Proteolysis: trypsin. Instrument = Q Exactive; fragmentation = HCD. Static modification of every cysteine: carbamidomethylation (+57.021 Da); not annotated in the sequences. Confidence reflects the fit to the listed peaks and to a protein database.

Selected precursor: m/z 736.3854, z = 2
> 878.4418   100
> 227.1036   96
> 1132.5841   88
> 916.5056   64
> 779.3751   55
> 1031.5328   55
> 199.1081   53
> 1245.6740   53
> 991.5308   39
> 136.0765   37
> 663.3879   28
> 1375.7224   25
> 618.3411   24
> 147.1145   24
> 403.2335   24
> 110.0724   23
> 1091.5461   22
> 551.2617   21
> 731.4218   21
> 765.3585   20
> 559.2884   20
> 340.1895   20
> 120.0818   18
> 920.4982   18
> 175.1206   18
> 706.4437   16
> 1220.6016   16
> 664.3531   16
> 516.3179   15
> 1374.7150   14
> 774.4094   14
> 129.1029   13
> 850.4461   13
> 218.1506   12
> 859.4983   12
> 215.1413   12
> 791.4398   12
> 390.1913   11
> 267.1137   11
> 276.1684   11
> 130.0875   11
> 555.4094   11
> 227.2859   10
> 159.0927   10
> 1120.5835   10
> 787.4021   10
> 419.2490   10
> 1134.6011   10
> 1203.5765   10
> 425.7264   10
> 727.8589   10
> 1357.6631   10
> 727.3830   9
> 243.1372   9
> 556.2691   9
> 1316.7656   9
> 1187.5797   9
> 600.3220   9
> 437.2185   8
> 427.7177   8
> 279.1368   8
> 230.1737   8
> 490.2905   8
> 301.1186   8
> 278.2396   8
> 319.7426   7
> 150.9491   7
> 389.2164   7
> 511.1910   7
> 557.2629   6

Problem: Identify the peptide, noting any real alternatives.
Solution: {"PELTDGQIQAMLR": 0.99}

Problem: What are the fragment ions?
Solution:
y1 +R 175.1206
y3 +ML 419.2490
y4 +A 490.2905
y5 +Q 618.3411
y6 +I 731.4218
y7 +Q 859.4983
y8 +G 916.5056
y9 +D 1031.5328
y10 +T 1132.5841
y11 +L 1245.6740
y12 +E 1374.7150
b2 +PE 227.1036
b3 +L 340.1895
b5 +TD 556.2691
y12-NH3 1357.6631
a2 199.1081
precursor-H2O 2+ 727.3830
precursor-NH3 2+ 727.8589
internal DGQ 301.1186

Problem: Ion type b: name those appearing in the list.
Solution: b2, b3 and b5.